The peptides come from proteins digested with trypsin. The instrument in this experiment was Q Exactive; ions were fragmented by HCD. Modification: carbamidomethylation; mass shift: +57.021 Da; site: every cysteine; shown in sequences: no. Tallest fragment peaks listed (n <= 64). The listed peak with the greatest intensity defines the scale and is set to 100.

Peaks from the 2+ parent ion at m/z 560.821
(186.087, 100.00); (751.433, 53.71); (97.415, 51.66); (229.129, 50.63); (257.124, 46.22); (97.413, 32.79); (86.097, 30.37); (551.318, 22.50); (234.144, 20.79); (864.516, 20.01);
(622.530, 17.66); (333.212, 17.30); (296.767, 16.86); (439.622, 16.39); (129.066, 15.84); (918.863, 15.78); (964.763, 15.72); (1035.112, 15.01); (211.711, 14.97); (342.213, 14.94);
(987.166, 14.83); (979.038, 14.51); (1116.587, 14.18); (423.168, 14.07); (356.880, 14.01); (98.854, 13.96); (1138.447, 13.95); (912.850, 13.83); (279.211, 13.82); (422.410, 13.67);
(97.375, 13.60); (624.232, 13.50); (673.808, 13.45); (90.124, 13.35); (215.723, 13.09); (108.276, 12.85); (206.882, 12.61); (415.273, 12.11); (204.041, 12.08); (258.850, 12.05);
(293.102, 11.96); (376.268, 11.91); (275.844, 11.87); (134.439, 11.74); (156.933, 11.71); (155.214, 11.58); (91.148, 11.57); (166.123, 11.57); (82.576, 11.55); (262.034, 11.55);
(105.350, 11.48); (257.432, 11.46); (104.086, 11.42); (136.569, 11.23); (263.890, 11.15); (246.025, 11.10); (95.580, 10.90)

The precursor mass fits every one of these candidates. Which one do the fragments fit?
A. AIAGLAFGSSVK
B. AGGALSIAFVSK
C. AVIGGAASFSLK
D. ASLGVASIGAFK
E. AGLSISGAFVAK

Option B: AGGALSIAFVSK.

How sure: firm
Explained peaks:
mz,ion
86.10,imm L/I
129.07,b2
186.09,b3
229.13,a4
234.14,y2
257.12,b4
333.21,y3
551.32,y5
751.43,y7
864.52,y8